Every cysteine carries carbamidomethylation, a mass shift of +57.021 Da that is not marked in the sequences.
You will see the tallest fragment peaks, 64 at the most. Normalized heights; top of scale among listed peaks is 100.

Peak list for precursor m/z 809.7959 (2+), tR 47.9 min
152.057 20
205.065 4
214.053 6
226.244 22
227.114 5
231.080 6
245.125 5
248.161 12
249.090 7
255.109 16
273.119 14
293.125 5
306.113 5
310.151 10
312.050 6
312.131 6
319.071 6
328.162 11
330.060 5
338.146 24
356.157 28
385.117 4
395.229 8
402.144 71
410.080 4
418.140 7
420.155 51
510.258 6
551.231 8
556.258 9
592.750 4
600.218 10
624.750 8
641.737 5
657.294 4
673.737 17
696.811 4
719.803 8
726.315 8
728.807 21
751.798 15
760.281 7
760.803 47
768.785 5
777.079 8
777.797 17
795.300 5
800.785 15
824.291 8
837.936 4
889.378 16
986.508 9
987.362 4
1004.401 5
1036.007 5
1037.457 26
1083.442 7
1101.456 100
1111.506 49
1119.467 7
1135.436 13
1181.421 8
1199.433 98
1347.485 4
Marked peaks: 248.161 = y2, 395.229 = y3, 510.258 = y4, 657.294 = y5, 824.291 = y6, 987.362 = y7, 1199.433 = y9, 600.218 = y9(2+), 673.737 = y10(2+), 273.119 = b4, 420.155 = b5, 795.300 = b8, 726.315 = y6-98, 889.378 = y7-98, 1004.401 = y8-98, 1101.456 = y9-98, 1135.436 = y9-64, 1181.421 = y9-18, 551.231 = y9-98(2+), 624.750 = y10-98(2+), 641.737 = y10-64(2+), 255.109 = b4-18, 356.157 = b5-64, 402.144 = b5-18, 245.125 = a4, 760.803 = prec-98(2+), 777.797 = prec-64(2+), 800.785 = prec-18(2+), 231.080 = int TM(ox)-18, 249.090 = int TM(ox), 306.113 = int GTM(ox)
Rank 1: GGGTM(ox)PDYS(ph)M(ox)DFTK (confident, 99%)
Modified residues: oxidation on M5, phosphorylation on S9 and oxidation on M10; Molecular formula: C64H96N15O28PS2; Share of listed intensity explained: 65%; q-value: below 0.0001; Precursor neutral mass: 1617.577 Da; Order not shown by the fragments: G1-T4, P6-D7, T13-K14

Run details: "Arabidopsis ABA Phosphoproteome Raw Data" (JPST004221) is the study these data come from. Source species: Arabidopsis thaliana. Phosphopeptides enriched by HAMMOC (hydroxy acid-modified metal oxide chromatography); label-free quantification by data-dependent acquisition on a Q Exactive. Experimental condition: strain: Col-0; genotype: wild type; material: shoot; treatment: abscisic acid (ABA); dose: 50 µM; time: 90 min; extract: phosphopeptide enrichment (HAMMOC). Proteolysis: trypsin. The fragmentation method was HCD, and the measurements were made on Q Exactive.